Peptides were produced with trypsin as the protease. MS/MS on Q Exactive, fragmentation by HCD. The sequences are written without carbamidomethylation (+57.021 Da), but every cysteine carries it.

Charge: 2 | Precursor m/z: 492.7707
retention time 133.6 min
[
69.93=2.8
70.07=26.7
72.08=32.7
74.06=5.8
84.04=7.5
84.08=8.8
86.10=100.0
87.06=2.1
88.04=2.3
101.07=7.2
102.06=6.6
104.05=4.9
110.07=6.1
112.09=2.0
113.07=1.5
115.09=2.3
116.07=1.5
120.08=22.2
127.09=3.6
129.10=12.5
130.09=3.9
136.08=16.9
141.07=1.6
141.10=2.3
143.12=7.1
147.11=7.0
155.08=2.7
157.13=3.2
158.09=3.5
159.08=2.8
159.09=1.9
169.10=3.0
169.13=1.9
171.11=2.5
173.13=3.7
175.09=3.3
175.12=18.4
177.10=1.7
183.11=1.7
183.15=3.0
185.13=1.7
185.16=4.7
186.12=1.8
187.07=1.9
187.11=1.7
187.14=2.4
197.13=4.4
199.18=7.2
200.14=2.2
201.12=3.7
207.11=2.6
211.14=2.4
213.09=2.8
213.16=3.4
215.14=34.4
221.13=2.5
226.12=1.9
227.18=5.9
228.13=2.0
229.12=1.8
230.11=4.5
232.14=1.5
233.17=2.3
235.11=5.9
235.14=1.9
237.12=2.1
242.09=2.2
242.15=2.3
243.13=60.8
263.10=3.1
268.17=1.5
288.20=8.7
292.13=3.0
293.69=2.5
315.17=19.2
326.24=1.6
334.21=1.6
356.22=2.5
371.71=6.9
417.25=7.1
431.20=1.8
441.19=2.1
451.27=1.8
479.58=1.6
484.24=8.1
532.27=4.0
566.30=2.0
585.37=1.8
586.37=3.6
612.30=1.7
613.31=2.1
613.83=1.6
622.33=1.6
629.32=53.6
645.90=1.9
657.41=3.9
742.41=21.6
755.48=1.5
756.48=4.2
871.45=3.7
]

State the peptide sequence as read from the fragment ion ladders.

The precursor has m/z 492.7707 and charge 2+, which gives a neutral mass of 983.527 Da.

y ladder from the C-terminus, baseline water + proton = 19.018:
y1 175.12: +156.10 = R
y2 288.20: +113.08 = L/I
y3 417.25: +129.05 = E
y4 532.27: +115.02 = D
y5 629.32: +97.05 = P
y6 742.41: +113.09 = L/I
y7 871.45: +129.04 = E
Mass difference, last y ion to MH+: 113.08 = L/I

Starting from a proton (1.007), the b series reads from the N-terminus:
b2 243.13: +242.12 = a gap that could be E + L/I, or K + N
b3 356.22: +113.09 = L/I

Spectrum assigned to LELPDELR (calc. 983.529 Da). Caveat: nothing in these steps tells L from I.

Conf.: secure, 99%
Peak identities: P immonium = 70.07 | E-H2O immonium = 84.04 | L/I immonium = 86.10 | D immonium = 88.04 | E immonium = 102.06 | R-NH3 immonium = 112.09 | y1-NH3 = 158.09 | y1 = 175.12 | internal LP-CO = 183.15 | internal LP = 211.14 | internal PD = 213.09 | a2 = 215.14 | b2 = 243.13 | y2 = 288.20 | y5++ = 315.17 | b3 = 356.22 | y6++ = 371.71 | y3 = 417.25 | y4 = 532.27 | y5-NH3 = 612.30 | y5 = 629.32 | y6 = 742.41 | y7 = 871.45